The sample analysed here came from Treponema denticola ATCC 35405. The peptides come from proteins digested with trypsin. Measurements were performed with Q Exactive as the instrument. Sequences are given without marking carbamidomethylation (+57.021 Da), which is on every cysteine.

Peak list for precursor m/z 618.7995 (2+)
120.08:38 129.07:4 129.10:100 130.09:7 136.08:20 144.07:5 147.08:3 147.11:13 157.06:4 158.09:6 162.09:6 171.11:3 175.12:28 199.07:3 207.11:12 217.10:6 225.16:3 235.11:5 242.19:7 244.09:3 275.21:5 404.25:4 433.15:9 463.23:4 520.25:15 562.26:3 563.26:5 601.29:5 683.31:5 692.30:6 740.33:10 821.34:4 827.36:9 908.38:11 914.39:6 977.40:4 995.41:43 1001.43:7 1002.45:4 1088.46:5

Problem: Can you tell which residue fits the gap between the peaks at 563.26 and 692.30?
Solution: The residue matching the gap of 129.04 is glutamate (E), residue mass 129.04.

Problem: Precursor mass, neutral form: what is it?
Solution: Result 1235.584 Da; calc: (m/z − 1.00728) × 2.

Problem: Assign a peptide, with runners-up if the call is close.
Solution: LKSSEEICDR
Probability: 99%

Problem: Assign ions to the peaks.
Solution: 175.12: y1 | 563.26: y4 | 692.30: y5 | 821.34: y6 | 908.38: y7 | 995.41: y8 | 562.26: y9 2+ | 242.19: b2 | 158.09: y1-NH3 | 433.15: y3-NH3 | 977.40: y8-H2O | 225.16: b2-NH3

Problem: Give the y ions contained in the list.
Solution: y1, y4, y5, y6, y7, y8 and y9.

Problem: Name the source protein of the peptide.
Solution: Conserved domain protein (TDE_0522, Q73QC1), residues 38 to 47.

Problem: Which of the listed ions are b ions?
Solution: b2.